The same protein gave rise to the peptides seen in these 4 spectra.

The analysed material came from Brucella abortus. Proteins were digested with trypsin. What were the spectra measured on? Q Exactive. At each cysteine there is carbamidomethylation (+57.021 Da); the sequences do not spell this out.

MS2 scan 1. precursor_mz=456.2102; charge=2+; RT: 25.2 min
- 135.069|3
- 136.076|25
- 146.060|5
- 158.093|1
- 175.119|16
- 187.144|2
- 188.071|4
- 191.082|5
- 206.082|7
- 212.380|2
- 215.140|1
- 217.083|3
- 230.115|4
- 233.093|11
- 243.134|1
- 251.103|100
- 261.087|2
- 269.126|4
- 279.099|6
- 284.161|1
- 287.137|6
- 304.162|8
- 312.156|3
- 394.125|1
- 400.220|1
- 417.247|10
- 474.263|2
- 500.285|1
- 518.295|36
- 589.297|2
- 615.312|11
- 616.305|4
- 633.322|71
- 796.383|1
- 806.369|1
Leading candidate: DYDTIER (99%)
Assignments: [(136.076, "imm(Y)"), (158.093, "y1-NH3"), (175.119, "y1"), (187.144, "int. TI-CO"), (215.140, "int. TI"), (217.083, "int. DT"), (243.134, "int. IE"), (251.103, "a2"), (261.087, "b2-H2O"), (279.099, "b2"), (287.137, "y2-NH3"), (304.162, "y2"), (394.125, "b3"), (400.220, "y3-NH3"), (417.247, "y3"), (500.285, "y4-H2O"), (518.295, "y4"), (615.312, "y5-H2O"), (633.322, "y5"), (796.383, "y6")]

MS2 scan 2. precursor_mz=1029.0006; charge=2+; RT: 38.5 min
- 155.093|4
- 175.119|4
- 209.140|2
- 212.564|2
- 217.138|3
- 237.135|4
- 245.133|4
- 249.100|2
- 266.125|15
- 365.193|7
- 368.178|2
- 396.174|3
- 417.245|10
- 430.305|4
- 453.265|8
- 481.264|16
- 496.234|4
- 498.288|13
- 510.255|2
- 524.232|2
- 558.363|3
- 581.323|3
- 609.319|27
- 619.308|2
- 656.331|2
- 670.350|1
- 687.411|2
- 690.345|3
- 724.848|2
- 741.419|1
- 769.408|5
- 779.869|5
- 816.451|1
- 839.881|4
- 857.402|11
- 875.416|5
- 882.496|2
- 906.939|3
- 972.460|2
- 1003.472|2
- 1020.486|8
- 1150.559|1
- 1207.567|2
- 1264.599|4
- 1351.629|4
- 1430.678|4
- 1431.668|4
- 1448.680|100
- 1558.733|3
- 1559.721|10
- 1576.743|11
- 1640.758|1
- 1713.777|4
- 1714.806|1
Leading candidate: IMVHQPSGGFQGQASDIER (99%)
Assignments: [(175.119, "y1"), (209.140, "int. VH-CO"), (217.138, "a2"), (237.135, "int. VH"), (245.133, "b2"), (266.125, "int. HQ"), (365.193, "int. VHQ"), (368.178, "int. MVH"), (417.245, "y3"), (453.265, "a4"), (481.264, "b4"), (496.234, "int. MVHQ"), (581.323, "a5"), (609.319, "b5"), (619.308, "y5"), (690.345, "y6"), (724.848, "y14++"), (779.869, "y15-H2O++"), (857.402, "y16++"), (875.416, "y8"), (906.939, "y17++"), (972.460, "y18++"), (1003.472, "y9"), (1020.486, "precursor-NH3++"), (1150.559, "y10"), (1207.567, "y11"), (1264.599, "y12"), (1351.629, "y13"), (1430.678, "y14-H2O"), (1431.668, "y14-NH3"), (1448.680, "y14"), (1558.733, "y15-H2O"), (1559.721, "y15-NH3"), (1576.743, "y15"), (1640.758, "b16")]

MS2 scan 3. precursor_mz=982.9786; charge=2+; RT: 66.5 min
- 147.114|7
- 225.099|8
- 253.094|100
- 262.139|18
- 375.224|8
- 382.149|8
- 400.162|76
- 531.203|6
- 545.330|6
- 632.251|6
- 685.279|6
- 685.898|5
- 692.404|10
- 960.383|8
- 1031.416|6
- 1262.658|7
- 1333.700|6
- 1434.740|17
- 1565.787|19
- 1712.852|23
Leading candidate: DHFMTAQEALEFGLIDK (99%)
Assignments: [(147.114, "y1"), (225.099, "a2"), (253.094, "b2"), (262.139, "y2"), (375.224, "y3"), (382.149, "b3-H2O"), (400.162, "b3"), (531.203, "b4"), (545.330, "y5"), (632.251, "b5"), (685.279, "b6-H2O"), (692.404, "y6"), (960.383, "b8"), (1031.416, "b9"), (1262.658, "y11"), (1333.700, "y12"), (1434.740, "y13"), (1565.787, "y14"), (1712.852, "y15")]

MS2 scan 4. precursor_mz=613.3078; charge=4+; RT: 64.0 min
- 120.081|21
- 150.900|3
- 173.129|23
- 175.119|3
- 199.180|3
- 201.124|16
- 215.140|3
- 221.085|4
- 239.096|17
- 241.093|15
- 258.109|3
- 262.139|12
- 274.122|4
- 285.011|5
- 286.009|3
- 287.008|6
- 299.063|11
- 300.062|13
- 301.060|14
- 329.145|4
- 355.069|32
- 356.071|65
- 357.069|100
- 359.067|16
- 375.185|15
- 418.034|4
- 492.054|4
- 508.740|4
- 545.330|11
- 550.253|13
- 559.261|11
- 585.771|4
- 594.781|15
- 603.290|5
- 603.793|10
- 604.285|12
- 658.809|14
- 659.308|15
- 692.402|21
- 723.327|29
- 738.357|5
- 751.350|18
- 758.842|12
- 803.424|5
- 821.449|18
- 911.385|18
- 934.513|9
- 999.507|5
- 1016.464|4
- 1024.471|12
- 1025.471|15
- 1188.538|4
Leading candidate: TLDRDHFMTAQEALEFGLIDK (99%)
Assignments: [(120.081, "imm(F)"), (215.140, "b2"), (262.139, "y2"), (329.145, "int. AQE"), (508.740, "b8++"), (545.330, "y5"), (550.253, "b9-H2O++"), (559.261, "b9++"), (585.771, "b10-H2O++"), (594.781, "b10++"), (658.809, "b11++"), (659.308, "b11++ isotope"), (692.402, "y6"), (723.327, "b12++"), (738.357, "b6"), (758.842, "b13++"), (803.424, "y7-H2O"), (821.449, "y7"), (934.513, "y8"), (1016.464, "b8"), (1188.538, "b10")]

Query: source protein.
ATP-dependent Clp protease proteolytic subunit (clpP, Q9L7X6).

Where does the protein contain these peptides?
IMVHQPSGGFQGQASDIER (128-146), DYDTIER (169-175), TLDRDHFMTAQEALEFGLIDK (176-196), DHFMTAQEALEFGLIDK (180-196).

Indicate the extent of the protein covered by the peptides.
47 of 209 residues (22%).